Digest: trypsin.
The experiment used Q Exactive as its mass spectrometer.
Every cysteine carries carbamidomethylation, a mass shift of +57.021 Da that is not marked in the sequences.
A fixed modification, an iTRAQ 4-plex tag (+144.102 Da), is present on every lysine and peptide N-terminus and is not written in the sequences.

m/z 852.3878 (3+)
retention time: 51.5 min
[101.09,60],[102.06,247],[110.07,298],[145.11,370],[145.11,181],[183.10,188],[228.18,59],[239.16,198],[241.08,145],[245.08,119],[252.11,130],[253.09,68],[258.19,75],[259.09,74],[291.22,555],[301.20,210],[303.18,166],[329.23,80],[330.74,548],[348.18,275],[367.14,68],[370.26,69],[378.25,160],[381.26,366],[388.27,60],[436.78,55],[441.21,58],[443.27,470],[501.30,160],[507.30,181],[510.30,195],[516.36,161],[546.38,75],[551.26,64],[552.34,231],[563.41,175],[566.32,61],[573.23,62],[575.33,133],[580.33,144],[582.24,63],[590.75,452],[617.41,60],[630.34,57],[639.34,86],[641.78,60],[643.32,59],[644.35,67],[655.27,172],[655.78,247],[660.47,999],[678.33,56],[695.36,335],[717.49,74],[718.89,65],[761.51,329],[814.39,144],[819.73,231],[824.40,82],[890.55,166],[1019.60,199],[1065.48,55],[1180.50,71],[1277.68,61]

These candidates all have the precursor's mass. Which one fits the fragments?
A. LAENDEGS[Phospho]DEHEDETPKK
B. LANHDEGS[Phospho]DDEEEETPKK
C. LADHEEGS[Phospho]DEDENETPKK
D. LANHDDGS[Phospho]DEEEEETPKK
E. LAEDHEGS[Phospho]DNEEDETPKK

LANHDEGS[Phospho]DDEEEETPKK, listed as B. Matching the b and y ions to the spectrum gives 9 for A, 19 for B, 9 for C, 17 for D and 9 for E.

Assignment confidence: very high, 99%
Annotation: 102.06 = Imm-E; 110.07 = Imm-H; 145.11 = whole tag; 241.08 = EE-H2O internal; 245.08 = DE internal; 252.11 = NH internal; 253.09 = HD internal; 258.19 = b1; 259.09 = EE internal; 291.22 = y1; 329.23 = b2; 330.74 = y3^2; 348.18 = b5^2; 367.14 = NHD internal; 370.26 = PK internal; 381.26 = y4^2; 436.78 = y5-H2O^2; 441.21 = b7^2; 443.27 = b3; 501.30 = y6-H2O^2; 510.30 = y6^2; 546.38 = y2-NH3; 552.34 = a4; 563.41 = y2; 580.33 = b4; 590.75 = b10-H3PO4^2; 630.34 = y8-H2O^2; 639.34 = y8^2; 655.27 = b11-H3PO4^2; 655.78 = b11-H3PO4^2 iso1; 660.47 = y3; 678.33 = b5-NH3; 695.36 = b5; 761.51 = y4; 819.73 = parent-H3PO4^3; 824.40 = b6; 890.55 = y5; 1019.60 = y6; 1065.48 = b9-H3PO4; 1180.50 = b10-H3PO4; 1277.68 = y8